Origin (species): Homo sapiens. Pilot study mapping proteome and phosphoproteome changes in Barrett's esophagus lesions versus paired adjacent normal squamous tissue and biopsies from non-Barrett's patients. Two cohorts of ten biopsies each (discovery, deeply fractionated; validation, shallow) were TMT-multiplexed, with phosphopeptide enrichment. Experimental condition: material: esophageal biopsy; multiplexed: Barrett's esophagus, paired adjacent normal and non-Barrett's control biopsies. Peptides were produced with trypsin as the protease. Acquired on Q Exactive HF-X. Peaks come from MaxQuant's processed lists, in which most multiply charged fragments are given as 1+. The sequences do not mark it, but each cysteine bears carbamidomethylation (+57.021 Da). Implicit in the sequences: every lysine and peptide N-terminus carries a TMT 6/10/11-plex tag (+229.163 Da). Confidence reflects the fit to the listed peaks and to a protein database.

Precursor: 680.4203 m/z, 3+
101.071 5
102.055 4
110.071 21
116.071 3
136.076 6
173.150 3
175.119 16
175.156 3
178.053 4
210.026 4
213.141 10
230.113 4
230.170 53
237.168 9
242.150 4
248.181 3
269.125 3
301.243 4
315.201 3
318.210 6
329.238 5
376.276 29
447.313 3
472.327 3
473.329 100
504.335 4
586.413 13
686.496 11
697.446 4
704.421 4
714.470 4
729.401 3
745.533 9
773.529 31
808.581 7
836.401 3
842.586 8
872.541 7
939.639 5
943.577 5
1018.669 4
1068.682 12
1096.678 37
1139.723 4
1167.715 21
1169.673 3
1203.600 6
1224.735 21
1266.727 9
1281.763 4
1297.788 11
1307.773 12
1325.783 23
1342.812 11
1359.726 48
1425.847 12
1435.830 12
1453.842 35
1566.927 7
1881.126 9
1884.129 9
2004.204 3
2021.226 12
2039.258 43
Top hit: VKSPPEAGTQLPK
Estimated confidence: firm
Molecular formula: C84[13C]12H162N19[15N]3O25; Error: -0.2 ppm; Share of listed intensity explained: 71%; Cleavages seen: 11 of 12; Protein: Protein GPR107 (GPR107, Q5VW38); Taxon: Homo sapiens; Measured neutral mass: 2038.239 Da
Fragment assignments: immonium Q = 101.07 | immonium E = 102.06 | internal TQ = 230.11 | whole tag = 230.17 | y(2) 2+ = 237.17 | internal QL = 242.15 | a(1) = 301.24 | b(1) = 329.24 | y(1) = 376.28 | y(2) = 473.33 | y(3) = 586.41 | b(2) = 686.50 | y(4)-NH3 = 697.45 | y(4) = 714.47 | a(3) = 745.53 | b(3) = 773.53 | y(6) = 872.54 | y(7) = 943.58 | a(6) = 1068.68 | b(6) = 1096.68 | a(7) = 1139.72 | b(7) = 1167.72 | y(9) = 1169.67 | b(8) = 1224.74 | y(10) = 1266.73 | a(9) = 1297.79 | b(9)-H2O = 1307.77 | b(9) = 1325.78 | a(10) = 1425.85 | b(10)-H2O = 1435.83 | b(10) = 1453.84 | b(11) = 1566.93 | parent = 2039.26